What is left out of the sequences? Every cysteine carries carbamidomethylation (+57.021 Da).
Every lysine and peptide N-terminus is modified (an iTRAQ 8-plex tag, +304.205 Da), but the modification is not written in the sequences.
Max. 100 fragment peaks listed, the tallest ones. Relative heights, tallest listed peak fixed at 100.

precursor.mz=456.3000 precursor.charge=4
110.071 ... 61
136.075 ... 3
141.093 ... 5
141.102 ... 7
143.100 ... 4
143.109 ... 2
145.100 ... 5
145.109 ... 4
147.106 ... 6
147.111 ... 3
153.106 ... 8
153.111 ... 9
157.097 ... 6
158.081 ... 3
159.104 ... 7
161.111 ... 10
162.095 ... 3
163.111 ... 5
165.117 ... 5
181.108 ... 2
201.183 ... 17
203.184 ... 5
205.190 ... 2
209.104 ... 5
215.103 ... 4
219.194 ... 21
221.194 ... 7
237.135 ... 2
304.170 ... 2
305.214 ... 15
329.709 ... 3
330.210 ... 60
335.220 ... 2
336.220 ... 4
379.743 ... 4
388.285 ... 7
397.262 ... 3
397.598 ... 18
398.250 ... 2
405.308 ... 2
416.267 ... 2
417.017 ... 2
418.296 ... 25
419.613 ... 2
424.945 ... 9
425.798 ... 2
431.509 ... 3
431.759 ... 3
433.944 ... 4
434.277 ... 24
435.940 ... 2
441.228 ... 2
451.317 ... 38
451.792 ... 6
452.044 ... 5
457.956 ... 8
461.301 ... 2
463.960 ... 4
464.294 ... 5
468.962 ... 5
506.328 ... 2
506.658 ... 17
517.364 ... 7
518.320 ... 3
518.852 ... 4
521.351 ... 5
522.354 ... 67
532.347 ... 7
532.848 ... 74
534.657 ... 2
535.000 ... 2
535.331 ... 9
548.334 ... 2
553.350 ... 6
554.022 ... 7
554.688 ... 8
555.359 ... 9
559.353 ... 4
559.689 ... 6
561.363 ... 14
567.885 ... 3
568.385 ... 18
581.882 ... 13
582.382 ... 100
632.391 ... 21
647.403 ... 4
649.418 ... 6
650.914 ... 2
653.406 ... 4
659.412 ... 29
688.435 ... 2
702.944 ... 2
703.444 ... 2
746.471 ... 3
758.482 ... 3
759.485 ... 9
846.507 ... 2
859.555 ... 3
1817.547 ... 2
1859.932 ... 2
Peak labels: 451.317 -> y1 +K, 522.354 -> y2 +A, 659.412 -> y3 +H, 330.210 -> y3++, 758.482 -> y4 +V, 379.743 -> y4++, 397.598 -> y5+++ +K, 653.406 -> y6++ +D, 435.940 -> y6+++, 702.944 -> y7++ +V, 468.962 -> y7+++, 418.296 -> b1 +I, 517.364 -> b2 +V, 632.391 -> b3 +D, 532.848 -> b4++ +K, 582.382 -> b5++ +V, 650.914 -> b6++ +H, 434.277 -> b6+++, 457.956 -> b7+++ +A, 451.792 -> p-H2O++++, 452.044 -> p-NH3++++, 181.108 -> int. HA-CO, 209.104 -> int. HA, 215.103 -> int. VD, 237.135 -> int. VH, 548.334 -> int. DK, 647.403 -> int. VDK, 746.471 -> int. VDKV, 110.071 -> Imm-H, 305.214 -> intact tag, 703.444 -> y7++ 13C
Rank 1: IVDKVHAK 99%
PTMs: only the fixed ones
Calculated monoisotopic mass: 1821.1604 Da
Mass error: +5.7 ppm
Intensity explained: 61%
Cleavages seen: 7 of 7
Measured neutral mass: 1821.171 Da
Residues the ladder does not order: none

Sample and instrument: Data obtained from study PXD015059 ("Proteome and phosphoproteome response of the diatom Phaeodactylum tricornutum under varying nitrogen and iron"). The sample is from Phaeodactylum tricornutum. Sample details: material: cells; fraction: fraction 1. Measured on LTQ Orbitrap Velos.